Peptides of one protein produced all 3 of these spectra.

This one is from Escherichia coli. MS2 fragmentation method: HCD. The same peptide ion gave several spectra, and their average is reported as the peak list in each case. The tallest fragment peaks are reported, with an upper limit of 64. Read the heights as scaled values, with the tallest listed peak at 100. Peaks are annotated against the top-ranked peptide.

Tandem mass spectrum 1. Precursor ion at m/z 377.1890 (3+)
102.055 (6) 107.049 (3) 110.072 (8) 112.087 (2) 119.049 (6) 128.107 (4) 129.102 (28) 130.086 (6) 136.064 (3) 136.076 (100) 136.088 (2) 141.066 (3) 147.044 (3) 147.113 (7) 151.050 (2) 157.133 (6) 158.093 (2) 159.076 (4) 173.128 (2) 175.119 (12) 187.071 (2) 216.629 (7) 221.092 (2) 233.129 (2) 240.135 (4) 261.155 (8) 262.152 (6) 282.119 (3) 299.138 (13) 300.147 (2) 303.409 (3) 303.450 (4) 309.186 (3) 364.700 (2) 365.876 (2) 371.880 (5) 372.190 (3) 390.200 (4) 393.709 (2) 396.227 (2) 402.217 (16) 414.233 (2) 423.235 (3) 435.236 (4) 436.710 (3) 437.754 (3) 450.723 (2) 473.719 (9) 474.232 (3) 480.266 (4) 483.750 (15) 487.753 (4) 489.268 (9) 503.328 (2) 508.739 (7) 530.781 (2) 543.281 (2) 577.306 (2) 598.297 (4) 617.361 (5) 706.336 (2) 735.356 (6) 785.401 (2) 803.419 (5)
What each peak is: 147.113 [y1], 261.155 [y2], 390.200 [y3], 489.268 [y4], 617.361 [y5], 309.186 [y5 2+], 803.419 [y7], 402.217 [y7 2+], 483.750 [y8 2+], 129.102 [y1-H2O], 130.086 [y1-NH3], 372.190 [y3-H2O], 364.700 [y6-H2O 2+], 785.401 [y7-H2O], 393.709 [y7-NH3 2+], 299.138 [a2], 159.076 [internal GE-CO], 187.071 [internal GE], 221.092 [internal YG], 414.233 [internal GEKV], 102.055 [E immonium], 136.076 [Y immonium], 300.147 [a2 iso1]
ID: YYGEKVENK (confidence 99%)

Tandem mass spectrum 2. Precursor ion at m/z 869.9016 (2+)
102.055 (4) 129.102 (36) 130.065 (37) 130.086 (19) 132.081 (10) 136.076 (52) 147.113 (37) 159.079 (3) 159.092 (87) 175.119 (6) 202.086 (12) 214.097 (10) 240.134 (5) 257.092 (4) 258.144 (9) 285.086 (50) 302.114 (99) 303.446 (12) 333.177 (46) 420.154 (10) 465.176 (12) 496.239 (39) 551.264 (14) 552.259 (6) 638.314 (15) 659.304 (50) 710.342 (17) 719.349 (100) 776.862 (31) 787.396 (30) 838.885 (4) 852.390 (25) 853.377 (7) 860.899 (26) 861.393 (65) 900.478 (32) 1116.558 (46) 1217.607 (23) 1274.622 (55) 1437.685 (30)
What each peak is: 147.113 [y1], 333.177 [y3], 496.239 [y4], 659.304 [y5], 787.396 [y6], 900.478 [y7], 1116.558 [y9], 1217.607 [y10], 1274.622 [y11], 1437.685 [y12], 719.349 [y12 2+], 776.862 [y13 2+], 302.114 [b2], 465.176 [b3], 129.102 [y1-H2O], 130.086 [y1-NH3], 258.144 [y2-H2O], 710.342 [y12-H2O 2+], 860.899 [prec-H2O 2+], 861.393 [prec-NH3 2+], 159.079 [internal GT], 102.055 [E immonium], 136.076 [Y immonium], 159.092 [W immonium]
ID: WDYGTSELKYYGEK (confidence 99%)

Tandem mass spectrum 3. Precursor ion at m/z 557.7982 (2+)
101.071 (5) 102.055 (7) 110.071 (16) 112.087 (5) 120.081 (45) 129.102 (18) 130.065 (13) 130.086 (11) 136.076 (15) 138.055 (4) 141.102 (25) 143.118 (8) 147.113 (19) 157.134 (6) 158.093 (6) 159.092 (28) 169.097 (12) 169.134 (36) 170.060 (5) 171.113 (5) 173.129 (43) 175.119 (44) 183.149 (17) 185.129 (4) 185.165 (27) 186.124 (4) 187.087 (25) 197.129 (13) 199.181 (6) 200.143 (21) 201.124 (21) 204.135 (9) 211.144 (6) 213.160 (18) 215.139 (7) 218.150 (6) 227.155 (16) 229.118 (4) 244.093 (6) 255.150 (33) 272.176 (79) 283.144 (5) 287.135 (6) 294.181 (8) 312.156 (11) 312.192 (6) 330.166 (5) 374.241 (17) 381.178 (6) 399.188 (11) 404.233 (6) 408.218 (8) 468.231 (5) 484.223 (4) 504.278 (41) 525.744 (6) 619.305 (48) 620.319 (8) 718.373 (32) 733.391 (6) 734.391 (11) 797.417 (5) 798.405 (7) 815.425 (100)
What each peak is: 175.119 [y1], 504.278 [y4], 619.305 [y5], 718.373 [y6], 815.425 [y7], 408.218 [y7 2+], 158.093 [y1-NH3], 287.135 [y2-NH3], 797.417 [y7-H2O], 798.405 [y7-NH3], 272.176 [a2], 312.156 [internal PVD], 330.166 [internal SIE], 399.188 [internal PVDS], 102.055 [E immonium], 112.087 [R-NH3 immonium], 159.092 [W immonium], 620.319 [y5 iso1]
ID: WIPVDSIER (confidence 99%)

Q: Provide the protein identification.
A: Colicin I receptor (cirA, P17315).

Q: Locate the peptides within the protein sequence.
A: WIPVDSIER (124-132), WDYGTSELKYYGEK (285-298), YYGEKVENK (294-302).

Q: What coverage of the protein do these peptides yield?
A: The sequence coverage is 27 of 663 residues, equal to 4%.